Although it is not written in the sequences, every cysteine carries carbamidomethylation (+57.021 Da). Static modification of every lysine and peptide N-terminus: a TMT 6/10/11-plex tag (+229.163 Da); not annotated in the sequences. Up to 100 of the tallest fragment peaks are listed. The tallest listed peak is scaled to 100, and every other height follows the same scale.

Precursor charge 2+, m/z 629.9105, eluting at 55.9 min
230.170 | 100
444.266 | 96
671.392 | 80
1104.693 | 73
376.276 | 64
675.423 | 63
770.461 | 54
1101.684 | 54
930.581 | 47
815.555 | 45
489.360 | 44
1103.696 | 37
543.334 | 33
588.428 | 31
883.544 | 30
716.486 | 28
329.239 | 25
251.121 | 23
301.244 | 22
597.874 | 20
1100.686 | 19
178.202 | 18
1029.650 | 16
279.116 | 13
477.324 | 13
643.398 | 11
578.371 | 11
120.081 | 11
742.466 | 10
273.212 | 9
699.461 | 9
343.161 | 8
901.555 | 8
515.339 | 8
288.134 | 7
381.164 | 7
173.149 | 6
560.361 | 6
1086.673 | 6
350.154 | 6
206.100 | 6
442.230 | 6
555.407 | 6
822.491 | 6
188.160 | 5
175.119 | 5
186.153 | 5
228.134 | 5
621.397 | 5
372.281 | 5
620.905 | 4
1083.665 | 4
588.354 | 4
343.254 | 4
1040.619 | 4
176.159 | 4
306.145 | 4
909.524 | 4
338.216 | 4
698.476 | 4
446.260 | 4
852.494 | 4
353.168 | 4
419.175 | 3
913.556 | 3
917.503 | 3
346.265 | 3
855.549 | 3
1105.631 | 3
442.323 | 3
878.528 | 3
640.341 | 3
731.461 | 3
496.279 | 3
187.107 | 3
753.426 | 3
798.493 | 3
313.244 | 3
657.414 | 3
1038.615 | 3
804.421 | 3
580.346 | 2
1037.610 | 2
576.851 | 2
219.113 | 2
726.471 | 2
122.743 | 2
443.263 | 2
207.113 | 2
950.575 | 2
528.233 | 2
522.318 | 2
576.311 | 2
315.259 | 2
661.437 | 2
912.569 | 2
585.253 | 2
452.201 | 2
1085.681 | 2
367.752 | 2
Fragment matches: 228.13 [int VQ]; 230.17 [whole tag]; 301.24 [a1+]; 329.24 [b1+]; 343.16 [int DVQ]; 376.28 [y1+]; 442.23 [int DVQV]; 444.27 [b2+]; 489.36 [y2+]; 515.34 [a3+]; 543.33 [b3+]; 588.43 [y3+]; 620.91 [prec-H2O++]; 621.40 [prec-NH3++]; 643.40 [a4+]; 671.39 [b4+]; 698.48 [y4-H2O+]; 699.46 [y4-NH3+]; 716.49 [y4+]; 742.47 [a5+]; 770.46 [b5+]; 815.56 [y5+]; 855.55 [a6+]; 883.54 [b6+]; 912.57 [y6-H2O+]; 913.56 [y6-NH3+]; 930.58 [y6+]
Proposed sequence: VDVQVLK
Conf.: 0.99
Error: +0.2 ppm
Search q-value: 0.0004
Species: Mus musculus
Precursor neutral mass: 1257.806 Da
Order not shown by the fragments: none

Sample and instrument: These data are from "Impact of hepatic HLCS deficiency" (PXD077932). The sample analysed here came from Mus musculus. The sample: run type: fraction series; material: liver; genotype: Hlcs floxed; time: 24 h fasted; tmt mix: eGFP-injected control and iCre-injected Hlcs liver knockout; fraction: 8. Cleaved with trypsin. Fragmentation: HCD; instrument: Orbitrap Fusion Lumos.